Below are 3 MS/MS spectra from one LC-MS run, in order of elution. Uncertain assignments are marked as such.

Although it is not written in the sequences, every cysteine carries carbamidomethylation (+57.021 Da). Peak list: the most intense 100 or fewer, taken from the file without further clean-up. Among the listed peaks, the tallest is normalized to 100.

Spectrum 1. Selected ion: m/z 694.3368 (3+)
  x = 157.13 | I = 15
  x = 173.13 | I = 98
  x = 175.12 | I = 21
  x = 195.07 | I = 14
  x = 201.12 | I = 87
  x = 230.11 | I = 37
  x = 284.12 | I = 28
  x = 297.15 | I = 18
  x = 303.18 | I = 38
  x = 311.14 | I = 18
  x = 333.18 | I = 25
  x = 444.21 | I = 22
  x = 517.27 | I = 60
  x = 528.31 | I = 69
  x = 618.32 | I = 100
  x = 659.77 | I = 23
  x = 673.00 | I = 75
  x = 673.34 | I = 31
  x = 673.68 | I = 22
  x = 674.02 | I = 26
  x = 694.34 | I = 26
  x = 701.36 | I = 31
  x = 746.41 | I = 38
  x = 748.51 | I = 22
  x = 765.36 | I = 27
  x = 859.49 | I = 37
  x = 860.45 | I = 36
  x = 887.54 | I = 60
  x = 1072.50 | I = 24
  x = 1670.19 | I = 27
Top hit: unassigned

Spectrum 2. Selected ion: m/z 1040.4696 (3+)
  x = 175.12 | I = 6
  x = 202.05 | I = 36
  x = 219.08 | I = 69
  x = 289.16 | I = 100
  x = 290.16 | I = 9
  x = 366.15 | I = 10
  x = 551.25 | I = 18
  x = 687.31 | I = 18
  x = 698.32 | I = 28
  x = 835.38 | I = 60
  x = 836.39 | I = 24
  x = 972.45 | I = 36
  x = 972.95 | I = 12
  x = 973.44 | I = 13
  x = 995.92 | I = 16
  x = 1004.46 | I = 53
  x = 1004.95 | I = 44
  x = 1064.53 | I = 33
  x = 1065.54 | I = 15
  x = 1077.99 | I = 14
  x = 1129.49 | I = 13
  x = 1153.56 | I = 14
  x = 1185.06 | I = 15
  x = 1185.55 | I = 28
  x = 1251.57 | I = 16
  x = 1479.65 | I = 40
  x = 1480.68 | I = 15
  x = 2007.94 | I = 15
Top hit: AM[+15.9949]FNDGVLTFPAM[+15.9949]NVNDADTKHFFDNR
Est. probability: 0.90
Also possible: none close
Error: -1.4 ppm | Bond coverage: 12 of 26
Annotation: 175.12: y1, 219.08: b2, 289.16: y2, 366.15: b3, 551.25: y4, 687.31: b7-CH4SO, 698.32: y5, 835.38: y6, 836.39: y6 isotope, 972.45: y17-CH4SO++, 972.95: y17-CH4SO++ isotope, 995.92: y17-NH3++, 1004.46: y17++, 1004.95: y17++ isotope, 1064.53: y8, 1077.99: y18++, 1185.06: y20++, 1479.65: y12

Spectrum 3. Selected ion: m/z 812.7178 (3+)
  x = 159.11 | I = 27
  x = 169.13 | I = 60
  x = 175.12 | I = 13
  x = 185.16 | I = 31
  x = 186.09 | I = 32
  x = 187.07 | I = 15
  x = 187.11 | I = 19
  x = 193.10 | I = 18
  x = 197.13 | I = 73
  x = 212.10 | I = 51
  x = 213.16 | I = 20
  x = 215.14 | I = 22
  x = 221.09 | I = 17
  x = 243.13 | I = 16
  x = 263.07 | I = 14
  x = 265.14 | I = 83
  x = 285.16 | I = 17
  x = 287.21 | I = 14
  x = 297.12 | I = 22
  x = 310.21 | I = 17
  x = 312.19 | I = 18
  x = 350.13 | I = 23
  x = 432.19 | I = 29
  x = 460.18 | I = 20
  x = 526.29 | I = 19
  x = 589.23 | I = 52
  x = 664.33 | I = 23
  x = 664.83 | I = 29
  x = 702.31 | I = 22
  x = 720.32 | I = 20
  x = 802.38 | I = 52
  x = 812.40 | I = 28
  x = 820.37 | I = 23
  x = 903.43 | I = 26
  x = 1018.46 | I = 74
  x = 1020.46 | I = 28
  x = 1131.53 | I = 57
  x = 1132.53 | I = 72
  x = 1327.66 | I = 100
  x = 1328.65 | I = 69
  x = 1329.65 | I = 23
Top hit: no peptide assigned

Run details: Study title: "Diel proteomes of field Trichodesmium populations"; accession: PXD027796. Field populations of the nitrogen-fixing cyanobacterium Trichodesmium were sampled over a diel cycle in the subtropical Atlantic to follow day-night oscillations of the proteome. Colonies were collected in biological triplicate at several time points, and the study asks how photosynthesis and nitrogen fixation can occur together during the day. Recorded for this sample: organism: Trichodesmium; material: colonies of mixed morphology; setting: open ocean surface, subtropical Atlantic; extract: SDS protein extract, tryptic digest. For digestion, trypsin was used. Acquisition instrument: Q Exactive HF.